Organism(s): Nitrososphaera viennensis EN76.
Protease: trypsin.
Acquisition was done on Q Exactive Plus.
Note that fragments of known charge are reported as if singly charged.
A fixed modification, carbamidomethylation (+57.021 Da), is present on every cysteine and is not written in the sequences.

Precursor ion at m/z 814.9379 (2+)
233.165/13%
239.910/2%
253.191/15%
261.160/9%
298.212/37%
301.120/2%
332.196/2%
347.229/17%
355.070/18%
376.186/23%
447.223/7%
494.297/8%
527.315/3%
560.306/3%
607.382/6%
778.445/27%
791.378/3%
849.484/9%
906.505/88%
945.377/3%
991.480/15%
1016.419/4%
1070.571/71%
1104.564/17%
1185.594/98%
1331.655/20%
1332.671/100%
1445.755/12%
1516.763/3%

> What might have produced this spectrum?
IAIFDYGAGNLFSLK
Confidence: confident, 99%

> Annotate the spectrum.
347.229 y3, 494.297 y4, 607.382 y5, 778.445 y7, 849.484 y8, 906.505 y9, 1331.655 y12, 298.212 b3, 560.306 b5, 332.196 internal-AIF, 376.186 internal-IFD, 447.223 internal-AIFD

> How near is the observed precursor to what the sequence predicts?
By calculation the m/z is 814.9378, which means an error of +0.2 ppm.

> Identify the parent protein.
Imidazole glycerol phosphate synthase subunit HisH (hisH, A0A060HMA7), residues 4 to 18.